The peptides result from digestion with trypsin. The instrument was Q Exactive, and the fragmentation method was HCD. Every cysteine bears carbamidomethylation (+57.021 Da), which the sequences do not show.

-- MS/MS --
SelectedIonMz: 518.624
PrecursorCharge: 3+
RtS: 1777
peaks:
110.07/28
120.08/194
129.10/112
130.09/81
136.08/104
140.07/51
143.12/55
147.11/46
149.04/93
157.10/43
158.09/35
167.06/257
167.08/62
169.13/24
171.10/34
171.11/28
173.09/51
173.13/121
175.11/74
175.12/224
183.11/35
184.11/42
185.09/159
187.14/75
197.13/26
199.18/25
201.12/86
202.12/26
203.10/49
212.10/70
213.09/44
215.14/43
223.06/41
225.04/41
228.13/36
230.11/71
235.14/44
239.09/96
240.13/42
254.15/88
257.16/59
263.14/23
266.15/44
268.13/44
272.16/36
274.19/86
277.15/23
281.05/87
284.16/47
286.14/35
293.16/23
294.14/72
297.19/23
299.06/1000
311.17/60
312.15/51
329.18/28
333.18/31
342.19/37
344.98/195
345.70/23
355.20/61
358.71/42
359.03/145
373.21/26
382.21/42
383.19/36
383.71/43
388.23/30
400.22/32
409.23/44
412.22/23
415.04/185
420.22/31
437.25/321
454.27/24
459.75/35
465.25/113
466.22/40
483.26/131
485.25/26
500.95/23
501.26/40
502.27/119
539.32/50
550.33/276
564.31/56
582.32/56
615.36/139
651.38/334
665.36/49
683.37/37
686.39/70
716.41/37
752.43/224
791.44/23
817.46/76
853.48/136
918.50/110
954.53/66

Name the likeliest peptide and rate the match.
QTVATVTTTTLYVR, almost certain, 99%

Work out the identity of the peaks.
| m/z | ion |
|---|---|
| 651.38 | y5 |
| 437.25 | y3 |
| 550.33 | y4 |
| 752.43 | y6 |
| 175.12 | y1 |
| 853.48 | y7 |
| 483.26 | b5-H2O |
| 136.08 | Imm-Y |
| 254.15 | TVA-H2O internal |
| 274.19 | y2 |
| 230.11 | b2 |
| 212.10 | b2-H2O |
| 954.53 | y8 |
| 311.17 | b3-H2O |
| 257.16 | y2-NH3 |
| 582.32 | b6-H2O |
| 312.15 | b3-NH3 |
| 213.09 | b2-NH3 |
| 409.23 | y11^3+ |
| 382.21 | b4-H2O |
| 501.26 | b5 |
| 683.37 | b7-H2O |
| 272.16 | TVA internal |
| 383.19 | b4-NH3 |
| 158.09 | y1-NH3 |
| 400.22 | b4 |
| 420.22 | y3-NH3 |
| 329.18 | b3 |
| 373.21 | TVAT internal |
| 202.12 | a2 |